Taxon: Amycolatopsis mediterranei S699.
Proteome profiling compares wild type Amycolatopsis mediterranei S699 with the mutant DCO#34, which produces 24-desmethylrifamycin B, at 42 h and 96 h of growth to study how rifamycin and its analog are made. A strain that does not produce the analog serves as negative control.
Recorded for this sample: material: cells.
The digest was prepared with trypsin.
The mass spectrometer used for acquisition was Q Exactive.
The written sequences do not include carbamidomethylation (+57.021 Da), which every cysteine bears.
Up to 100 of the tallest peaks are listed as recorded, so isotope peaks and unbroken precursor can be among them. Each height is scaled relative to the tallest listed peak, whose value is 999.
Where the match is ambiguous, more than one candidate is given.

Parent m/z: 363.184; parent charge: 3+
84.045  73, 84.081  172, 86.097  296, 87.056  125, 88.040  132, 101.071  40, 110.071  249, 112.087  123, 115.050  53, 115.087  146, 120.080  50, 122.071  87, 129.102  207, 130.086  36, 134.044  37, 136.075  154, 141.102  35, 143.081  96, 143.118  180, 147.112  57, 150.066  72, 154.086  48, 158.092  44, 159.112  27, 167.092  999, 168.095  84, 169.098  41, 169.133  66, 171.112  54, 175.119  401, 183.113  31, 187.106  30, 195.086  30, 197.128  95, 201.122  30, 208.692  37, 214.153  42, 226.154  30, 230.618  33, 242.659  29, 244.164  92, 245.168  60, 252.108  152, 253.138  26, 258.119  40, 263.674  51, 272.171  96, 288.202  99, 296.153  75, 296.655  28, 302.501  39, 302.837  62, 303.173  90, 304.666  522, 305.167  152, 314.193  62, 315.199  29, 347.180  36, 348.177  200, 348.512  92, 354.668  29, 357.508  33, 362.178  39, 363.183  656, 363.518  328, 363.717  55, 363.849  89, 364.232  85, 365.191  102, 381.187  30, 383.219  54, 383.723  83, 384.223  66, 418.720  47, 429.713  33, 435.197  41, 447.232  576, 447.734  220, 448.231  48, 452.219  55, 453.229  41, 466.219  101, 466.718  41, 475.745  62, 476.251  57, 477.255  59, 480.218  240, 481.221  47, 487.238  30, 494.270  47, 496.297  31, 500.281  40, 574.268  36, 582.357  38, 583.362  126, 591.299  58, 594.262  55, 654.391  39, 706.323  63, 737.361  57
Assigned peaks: none made
Call: no reliable match
Observed mass: 1086.530 Da